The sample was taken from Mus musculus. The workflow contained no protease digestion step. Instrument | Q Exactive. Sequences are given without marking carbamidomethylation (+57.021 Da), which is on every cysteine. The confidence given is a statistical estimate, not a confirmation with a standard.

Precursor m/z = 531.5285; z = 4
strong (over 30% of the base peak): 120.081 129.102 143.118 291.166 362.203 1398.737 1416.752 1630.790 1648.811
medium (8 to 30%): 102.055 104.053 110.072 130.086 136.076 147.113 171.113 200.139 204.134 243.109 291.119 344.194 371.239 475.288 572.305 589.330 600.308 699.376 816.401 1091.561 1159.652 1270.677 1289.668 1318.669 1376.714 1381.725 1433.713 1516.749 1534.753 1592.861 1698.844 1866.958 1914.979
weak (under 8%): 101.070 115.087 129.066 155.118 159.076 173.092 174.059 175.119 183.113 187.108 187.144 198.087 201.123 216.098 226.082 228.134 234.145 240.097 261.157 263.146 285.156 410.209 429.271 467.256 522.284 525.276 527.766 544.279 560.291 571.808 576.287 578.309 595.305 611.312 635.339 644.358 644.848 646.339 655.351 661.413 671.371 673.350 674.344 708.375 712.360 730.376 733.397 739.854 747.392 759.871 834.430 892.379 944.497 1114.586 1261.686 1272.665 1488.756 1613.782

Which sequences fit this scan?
{"AVNQDKKNMLFSGTNIASGK": "99%"}

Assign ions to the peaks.
101.070 (immonium Q) | 104.053 (immonium M) | 120.081 (immonium F) | 129.102 (y1-H2O) | 130.086 (y1-NH3) | 143.118 (a2) | 147.113 (y1) | 159.076 (int GT) | 171.113 (b2) | 173.092 (y4-NH3^2) | 187.108 (y2-NH3) | 198.087 (int TN-H2O) | 200.139 (int NI-CO) | 204.134 (y2) | 216.098 (int TN) | 228.134 (int NI) | 243.109 (int NQ) | 261.157 (int LF) | 285.156 (b3) | 291.166 (y3) | 344.194 (y4-H2O) | 362.203 (y4) | 371.239 (int KKN) | 475.288 (y5) | 571.808 (b10^2) | 572.305 (y6-NH3) | 589.330 (y6) | 673.350 (y7-NH3) | 730.376 (y8-NH3) | 747.392 (y8) | 816.401 (b15-NH3^2) | 834.430 (y9) | 1289.668 (b11) | 1433.713 (b13) | 1516.749 (b14-H2O) | 1630.790 (b15-H2O) | 1648.811 (b15)

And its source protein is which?
Sarcoplasmic/endoplasmic reticulum calcium ATPase 3 (Atp2a3, Q64518), residues 199 to 218.